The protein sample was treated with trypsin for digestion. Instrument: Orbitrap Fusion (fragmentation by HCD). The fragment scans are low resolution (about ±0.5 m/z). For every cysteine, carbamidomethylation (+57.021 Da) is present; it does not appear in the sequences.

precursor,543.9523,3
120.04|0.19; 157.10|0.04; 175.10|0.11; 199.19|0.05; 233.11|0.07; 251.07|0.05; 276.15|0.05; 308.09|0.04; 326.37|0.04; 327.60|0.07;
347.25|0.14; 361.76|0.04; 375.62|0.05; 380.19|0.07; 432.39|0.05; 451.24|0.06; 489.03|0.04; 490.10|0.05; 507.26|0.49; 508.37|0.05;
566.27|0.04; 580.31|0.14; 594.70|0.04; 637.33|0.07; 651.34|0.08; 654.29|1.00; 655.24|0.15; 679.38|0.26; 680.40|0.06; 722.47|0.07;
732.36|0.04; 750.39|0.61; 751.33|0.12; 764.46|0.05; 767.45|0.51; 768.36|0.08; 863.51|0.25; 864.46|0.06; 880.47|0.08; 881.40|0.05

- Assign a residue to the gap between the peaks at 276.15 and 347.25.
  Peak-to-peak difference 71.10; matches alanine (A), residue mass 71.04.

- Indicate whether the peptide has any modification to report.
  No, there is none to report.

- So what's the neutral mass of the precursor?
  Result 1628.835 Da; calc: (m/z − 1.00728) × 3.

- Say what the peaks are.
  175.10,y(1) +R
276.15,y(2) +T
347.25,y(3) +A
507.26,y(4) +C
654.29,y(5) +F
767.45,y(6) +L
880.47,y(7) +I
251.07,b(2) +LH
380.19,b(3) +E
451.24,b(4) +A
580.31,b(5) +E
679.38,b(6) +V
750.39,b(7) +A
375.62,b(7)^2+
863.51,b(8) +I
489.03,b(9)^2+ +L
157.10,y(1)-H2O
637.33,y(5)-NH3
233.11,b(2)-H2O
732.36,b(7)-H2O
651.34,a(6)
120.04,immonium F
508.37,y(4) M+1
655.24,y(5) M+1
680.40,b(6) M+1
751.33,b(7) M+1
768.36,y(6) M+1
864.46,b(8) M+1
881.40,y(7) M+1

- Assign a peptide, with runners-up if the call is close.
  LHEAEVAILFCATR
ID confidence: 0.99
Alternatives: none

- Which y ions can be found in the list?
  y1, y2, y3, y4, y5, y6 and y7.

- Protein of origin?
  DEAD/DEAH box helicase (SB4_13050, A0A147IQW3, Sphingomonas sanguinis), residues 240 to 253 (not unique: other genes encoding it, 3).

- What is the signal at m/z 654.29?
  Ion y(5) is the peak at m/z 654.29: the last 5 residues (FCATR), charge 1+.